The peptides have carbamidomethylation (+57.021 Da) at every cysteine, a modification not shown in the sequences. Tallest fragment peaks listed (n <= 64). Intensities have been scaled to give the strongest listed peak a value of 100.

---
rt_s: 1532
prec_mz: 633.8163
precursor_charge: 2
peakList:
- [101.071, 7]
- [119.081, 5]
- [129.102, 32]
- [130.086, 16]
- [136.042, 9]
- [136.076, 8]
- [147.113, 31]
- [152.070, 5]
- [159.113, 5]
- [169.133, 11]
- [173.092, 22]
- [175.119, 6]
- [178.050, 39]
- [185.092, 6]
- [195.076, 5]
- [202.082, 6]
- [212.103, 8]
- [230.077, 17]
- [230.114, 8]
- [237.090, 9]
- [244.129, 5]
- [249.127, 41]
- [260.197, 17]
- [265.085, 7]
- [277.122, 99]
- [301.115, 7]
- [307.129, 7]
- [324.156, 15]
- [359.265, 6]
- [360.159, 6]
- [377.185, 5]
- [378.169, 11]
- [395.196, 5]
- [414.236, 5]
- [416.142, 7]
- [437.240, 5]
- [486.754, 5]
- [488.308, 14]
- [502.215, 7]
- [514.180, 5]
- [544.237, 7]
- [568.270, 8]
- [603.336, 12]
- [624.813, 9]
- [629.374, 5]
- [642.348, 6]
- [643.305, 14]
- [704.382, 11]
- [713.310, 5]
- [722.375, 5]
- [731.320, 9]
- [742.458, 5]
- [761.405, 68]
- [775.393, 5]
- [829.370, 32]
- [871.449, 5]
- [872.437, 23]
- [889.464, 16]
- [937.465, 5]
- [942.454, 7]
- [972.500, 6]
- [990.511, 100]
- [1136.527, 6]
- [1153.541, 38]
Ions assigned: 147.113: y1 +K | 260.197: y2 +I | 359.265: y3 +V | 488.308: y4 +E | 603.336: y5 +D | 704.382: y6 +T | 761.405: y7 +G | 889.464: y8 +Q | 990.511: y9 +T | 1153.541: y10 +M(diox) | 277.122: b2 +IM(diox) | 378.169: b3 +T | 129.102: y1-H2O | 130.086: y1-NH3 | 871.449: y8-H2O | 872.437: y8-NH3 | 972.500: y9-H2O | 486.754: y9-H2O^2 | 568.270: y10-H2O^2 | 360.159: b3-H2O | 249.127: a2 | 624.813: precursor-H2O^2 | 212.103: int. TQ-H2O | 230.114: int. TQ | 237.090: int. M(diox)T-CO | 265.085: int. M(diox)T | 101.071: Imm-Q
Best hit: IM(diox)TQGTDEVIK
Certainty: 0.90
Modified residues: dioxidation on M2 | Molecular formula: C52H91N13O21S | Theoretical neutral mass: 1265.6173 Da | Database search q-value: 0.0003 | Precursor neutral mass: 1265.618 Da | Residues whose order the peaks leave open: none

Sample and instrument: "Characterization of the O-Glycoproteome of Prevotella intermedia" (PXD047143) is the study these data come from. Species: Prevotella intermedia ATCC 25611 = DSM 20706. Conditions of this sample: strain: ATCC 25611. The digesting enzyme was trypsin. MS/MS acquired on Orbitrap Fusion Lumos.